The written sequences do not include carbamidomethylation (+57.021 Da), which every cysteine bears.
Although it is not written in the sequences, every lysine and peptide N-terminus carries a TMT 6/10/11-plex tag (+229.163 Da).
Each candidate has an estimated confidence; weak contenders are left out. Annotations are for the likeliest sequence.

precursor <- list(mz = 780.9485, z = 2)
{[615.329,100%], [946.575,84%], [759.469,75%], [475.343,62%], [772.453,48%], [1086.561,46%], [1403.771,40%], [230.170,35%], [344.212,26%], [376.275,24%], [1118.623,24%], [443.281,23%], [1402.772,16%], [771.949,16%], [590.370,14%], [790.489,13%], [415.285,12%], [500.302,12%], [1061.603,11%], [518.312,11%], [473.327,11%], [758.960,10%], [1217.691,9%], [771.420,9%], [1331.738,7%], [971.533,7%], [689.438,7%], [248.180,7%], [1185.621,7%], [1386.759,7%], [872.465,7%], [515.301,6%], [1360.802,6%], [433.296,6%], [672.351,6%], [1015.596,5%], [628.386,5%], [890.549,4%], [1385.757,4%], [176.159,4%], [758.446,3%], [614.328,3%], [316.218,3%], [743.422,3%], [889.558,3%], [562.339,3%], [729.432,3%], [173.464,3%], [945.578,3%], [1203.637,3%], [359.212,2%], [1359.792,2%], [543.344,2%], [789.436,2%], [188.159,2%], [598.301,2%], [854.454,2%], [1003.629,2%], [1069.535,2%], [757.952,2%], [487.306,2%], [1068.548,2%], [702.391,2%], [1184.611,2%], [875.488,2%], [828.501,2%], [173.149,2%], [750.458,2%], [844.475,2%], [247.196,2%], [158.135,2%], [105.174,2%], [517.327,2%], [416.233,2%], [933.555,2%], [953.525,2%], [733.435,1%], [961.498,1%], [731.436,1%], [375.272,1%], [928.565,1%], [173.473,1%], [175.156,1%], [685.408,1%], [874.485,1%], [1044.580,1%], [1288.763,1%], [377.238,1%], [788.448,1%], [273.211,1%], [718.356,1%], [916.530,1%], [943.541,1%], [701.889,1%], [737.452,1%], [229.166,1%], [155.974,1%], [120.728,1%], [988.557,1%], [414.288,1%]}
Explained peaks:
mz,ion
376.275,y1
475.343,y2
590.370,y3
689.438,y4
790.489,y5
889.558,y6
946.575,y7
1061.603,y8
1118.623,y9
1217.691,y10
344.212,b1
443.281,b2
500.302,b3
615.329,b4
672.351,b5
771.420,b6
872.465,b7
971.533,b8
1086.561,b9
1185.621,b10
928.565,y7-H2O
1044.580,y8-NH3
598.301,b4-NH3
854.454,b7-H2O
953.525,b8-H2O
1068.548,b9-H2O
1069.535,b9-NH3
316.218,a1
415.285,a2
743.422,a6
844.475,a7
943.541,a8
771.949,precursor-H2O++
230.170,intact tag
First choice: NVGN[Deamidated]GVTVDVK
Confidence in the match: confident, 99%
Not ruled out: none
Molecular formula: C62[13C]8H119N15[15N]2O22 | Calculated monoisotopic mass: 1559.8925 Da | Error: -6.4 ppm | Intensity explained: 62% | Bonds covered: 10 of 10 | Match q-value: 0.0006 | Precursor neutral mass: 1559.882 Da

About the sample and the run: The sample is from Thermochaetoides thermophila. Sample conditions: strain: CGMCC 3.17990; material: mycelium; medium: CCM medium; time: 3 days growth; temperature: 30, 50 and 55 °C mixed in one TMT set; fraction: 13. Enzymatic digestion was performed using trypsin. Instrument used: Q Exactive Plus. Fragmentation used: HCD.